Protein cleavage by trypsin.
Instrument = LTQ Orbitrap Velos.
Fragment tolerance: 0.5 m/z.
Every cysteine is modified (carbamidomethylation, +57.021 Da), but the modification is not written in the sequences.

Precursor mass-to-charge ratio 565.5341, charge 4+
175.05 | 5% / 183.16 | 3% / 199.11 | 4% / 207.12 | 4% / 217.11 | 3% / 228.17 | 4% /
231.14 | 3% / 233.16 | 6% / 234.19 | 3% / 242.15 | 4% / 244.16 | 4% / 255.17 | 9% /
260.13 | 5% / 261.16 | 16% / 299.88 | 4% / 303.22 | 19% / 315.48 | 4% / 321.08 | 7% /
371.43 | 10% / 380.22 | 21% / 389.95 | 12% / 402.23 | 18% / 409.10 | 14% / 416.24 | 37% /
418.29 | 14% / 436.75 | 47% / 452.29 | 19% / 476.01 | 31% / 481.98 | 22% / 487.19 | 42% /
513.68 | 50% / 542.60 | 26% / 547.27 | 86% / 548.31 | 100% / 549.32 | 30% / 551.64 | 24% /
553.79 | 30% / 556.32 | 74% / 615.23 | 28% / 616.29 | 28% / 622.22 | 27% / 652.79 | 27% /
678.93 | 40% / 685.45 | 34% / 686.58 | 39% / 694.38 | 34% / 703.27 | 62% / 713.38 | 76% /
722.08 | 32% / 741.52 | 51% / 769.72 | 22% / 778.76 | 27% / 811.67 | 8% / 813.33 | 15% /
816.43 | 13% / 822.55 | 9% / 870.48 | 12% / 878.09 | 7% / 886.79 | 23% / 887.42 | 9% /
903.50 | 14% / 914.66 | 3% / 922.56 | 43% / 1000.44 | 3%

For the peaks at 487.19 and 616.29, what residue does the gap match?
Difference 129.10, in line with glutamate (E) (residue mass 129.04).

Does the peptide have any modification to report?
None.

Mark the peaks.
175.05 y1 | 303.22 y2 | 416.24 y3 | 487.19 y4 | 244.16 y4^2+ | 616.29 y5 | 703.27 y6 | 816.43 y7 | 903.50 y8 | 452.29 y8^2+ | 694.38 y12^2+ | 380.22 b6^2+ | 436.75 b7^2+ | 1000.44 b8 | 622.22 b10^2+ | 678.93 b11^2+ | 722.08 b12^2+ | 778.76 b13^2+ | 822.55 b14^2+ | 886.79 b15^2+ | 922.56 b16^2+ | 870.48 y15-H2O^2+ | 713.38 b12-H2O^2+ | 813.33 b14-H2O^2+

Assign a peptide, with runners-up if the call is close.
CRGQQEIQDQLSLSEALQR (99%)